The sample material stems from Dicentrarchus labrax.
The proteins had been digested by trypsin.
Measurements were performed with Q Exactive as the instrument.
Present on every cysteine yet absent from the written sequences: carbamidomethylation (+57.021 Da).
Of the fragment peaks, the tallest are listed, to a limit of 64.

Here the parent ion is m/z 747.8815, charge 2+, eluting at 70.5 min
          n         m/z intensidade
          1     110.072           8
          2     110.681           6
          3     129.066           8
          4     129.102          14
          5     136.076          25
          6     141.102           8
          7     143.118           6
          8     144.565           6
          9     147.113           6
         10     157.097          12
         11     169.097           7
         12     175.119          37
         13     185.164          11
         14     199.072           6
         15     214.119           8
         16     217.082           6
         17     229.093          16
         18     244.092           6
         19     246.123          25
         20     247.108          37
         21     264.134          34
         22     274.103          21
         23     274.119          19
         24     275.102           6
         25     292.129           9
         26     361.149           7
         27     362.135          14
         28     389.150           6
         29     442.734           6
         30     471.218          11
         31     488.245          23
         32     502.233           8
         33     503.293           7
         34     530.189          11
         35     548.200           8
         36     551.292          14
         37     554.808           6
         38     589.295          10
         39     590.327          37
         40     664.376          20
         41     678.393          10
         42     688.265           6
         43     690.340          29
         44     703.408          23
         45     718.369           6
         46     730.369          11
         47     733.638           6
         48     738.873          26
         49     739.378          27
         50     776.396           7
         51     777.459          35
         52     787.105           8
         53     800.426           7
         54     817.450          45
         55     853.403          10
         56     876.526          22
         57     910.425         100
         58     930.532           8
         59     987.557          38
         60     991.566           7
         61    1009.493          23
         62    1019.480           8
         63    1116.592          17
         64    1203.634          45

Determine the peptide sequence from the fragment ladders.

A precursor at m/z 747.8815 with charge 2+ means a neutral mass of 1493.748 Da.

Start at 19.018 (water plus a proton) and follow the y series from the C-terminus:
y1 175.119: +156.101 = R
y ion 503.293: +328.174 = a stretch that the mass alone does not identify
y ion 590.327: +87.034 = S
y ion 703.408: +113.081 = L/I
y ion 817.450: +114.042 = N
y ion 930.532: +113.082 = L/I
y ion 987.557: +57.025 = G
y ion 1116.592: +129.035 = E
y ion 1203.634: +87.042 = S
Gap between the last y ion and the whole peptide (MH+): 291.12 = tentatively Q + Y, order unknown

The steps fix [gap 291.12]SEGLNLS[gap 328.174]R, where a mass stands for residues that they leave open. Leu and Ile weigh the same, so both are written L.

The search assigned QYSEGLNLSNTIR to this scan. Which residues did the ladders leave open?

- QY: calculated 291.122, observed 291.12
- NTI: calculated 328.175, observed 328.174
Its calculated mass is 1493.747 Da, and the precursor gives 1493.748.

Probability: 99%
Peak identities: 136.076 = immonium Y; 175.119 = y1+; 199.072 = int SE-H2O; 217.082 = int SE; 264.134 = a2+; 274.103 = int SEG; 274.119 = b2-H2O+; 275.102 = b2-NH3+; 292.129 = b2+; 361.149 = b3-H2O+; 362.135 = b3-NH3+; 503.293 = y4+; 548.200 = b5-NH3+; 590.327 = y5+; 703.408 = y6+; 738.873 = precursor-H2O++; 739.378 = precursor-H2O++ isotope; 800.426 = y7-NH3+; 817.450 = y7+; 930.532 = y8+; 987.557 = y9+; 1116.592 = y10+; 1203.634 = y11+
Apparently also in the isolation window: VGGSIHLIVNNQVGYTTPSER/3 at m/z 747.73, with 157.097 = b2+; 214.119 = b3+; 488.245 = y4+; 551.292 = b6+; 589.295 = y5+; 664.376 = b7+; 690.340 = y6+; 777.459 = b8+; 853.403 = y7+; 876.526 = b9+; 910.425 = y8+; 1009.493 = y9+